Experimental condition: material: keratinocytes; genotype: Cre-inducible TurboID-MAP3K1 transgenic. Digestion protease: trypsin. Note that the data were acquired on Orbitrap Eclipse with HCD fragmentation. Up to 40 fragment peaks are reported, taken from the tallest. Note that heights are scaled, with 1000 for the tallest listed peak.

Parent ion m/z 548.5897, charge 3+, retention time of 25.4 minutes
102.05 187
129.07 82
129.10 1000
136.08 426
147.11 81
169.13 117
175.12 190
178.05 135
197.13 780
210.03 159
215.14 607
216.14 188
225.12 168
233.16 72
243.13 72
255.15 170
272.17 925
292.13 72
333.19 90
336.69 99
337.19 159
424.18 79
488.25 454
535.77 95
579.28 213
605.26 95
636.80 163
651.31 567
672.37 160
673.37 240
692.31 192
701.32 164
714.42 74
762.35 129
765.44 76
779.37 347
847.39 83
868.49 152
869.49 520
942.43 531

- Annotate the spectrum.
  272.17  y2
215.14  a2
651.31  y5
942.43  y7
488.25  y4
136.08  immonium Y
779.37  y6
579.28  y9²⁺
692.31  y11-H2O²⁺
175.12  y1
216.14  SK internal
102.05  a1
255.15  y2-NH3
225.12  b2-H2O
701.32  y11²⁺
636.80  y10²⁺
762.35  y6-NH3
535.77  y8²⁺
847.39  b7-H2O
243.13  b2
292.13  YQ internal

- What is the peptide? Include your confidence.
  ELEDSKYQYSEPR (near certain)

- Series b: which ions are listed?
  b2.

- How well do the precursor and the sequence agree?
  Taking 548.5898 as the calculated m/z, the error equals -0.1 ppm.